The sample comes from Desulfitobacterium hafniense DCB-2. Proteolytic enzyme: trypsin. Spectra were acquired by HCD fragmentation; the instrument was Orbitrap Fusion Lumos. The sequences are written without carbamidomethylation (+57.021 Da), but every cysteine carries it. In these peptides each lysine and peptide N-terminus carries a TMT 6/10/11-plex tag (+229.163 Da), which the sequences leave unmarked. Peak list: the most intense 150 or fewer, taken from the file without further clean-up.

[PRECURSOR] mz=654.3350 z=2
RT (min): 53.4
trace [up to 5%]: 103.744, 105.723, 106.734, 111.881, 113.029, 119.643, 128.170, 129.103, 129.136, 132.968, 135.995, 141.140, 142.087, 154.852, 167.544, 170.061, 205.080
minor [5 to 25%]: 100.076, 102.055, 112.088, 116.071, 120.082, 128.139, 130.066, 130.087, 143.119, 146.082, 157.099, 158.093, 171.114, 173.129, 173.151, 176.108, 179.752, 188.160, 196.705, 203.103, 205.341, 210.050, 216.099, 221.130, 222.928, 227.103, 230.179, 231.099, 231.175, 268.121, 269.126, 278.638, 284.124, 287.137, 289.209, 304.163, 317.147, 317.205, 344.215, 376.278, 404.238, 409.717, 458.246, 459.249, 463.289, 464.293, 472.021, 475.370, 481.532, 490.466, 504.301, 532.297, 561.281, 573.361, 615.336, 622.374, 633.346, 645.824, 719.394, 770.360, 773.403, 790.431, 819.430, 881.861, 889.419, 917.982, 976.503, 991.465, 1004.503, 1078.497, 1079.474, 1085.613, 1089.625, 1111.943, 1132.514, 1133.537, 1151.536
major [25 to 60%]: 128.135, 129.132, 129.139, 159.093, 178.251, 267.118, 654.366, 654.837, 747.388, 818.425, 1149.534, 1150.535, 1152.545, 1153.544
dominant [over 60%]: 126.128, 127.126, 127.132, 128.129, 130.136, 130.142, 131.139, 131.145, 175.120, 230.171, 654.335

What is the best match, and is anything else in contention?
SSQTNAWER (confidence 0.99)

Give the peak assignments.
ion	m/z
y1	175.120
y2	304.163
y4	561.281
y8	991.465
b1	317.205
b2	404.238
b3	532.297
b4	633.346
b5	747.388
b6	818.425
b7	1004.503
y1-NH3	158.093
y2-NH3	287.137
b4-H2O	615.336
a1	289.209
a3	504.301
a5	719.394
a6	790.431
prec-NH3 2+	645.824
prec 2+	654.335
internal SQT	317.147
immonium E	102.055
immonium R-NH3	112.088
immonium W	159.093
cleaved tag	230.171
reporter	126.128
reporter	127.126
reporter	127.132
reporter	128.129
reporter	128.135
reporter	128.139
reporter	129.132
reporter	129.136
reporter	129.139
reporter	130.136
reporter	130.142
reporter	131.139
reporter	131.145
cleaved tag M+1	231.175
prec 2+ M+1	654.837
b6 M+1	819.430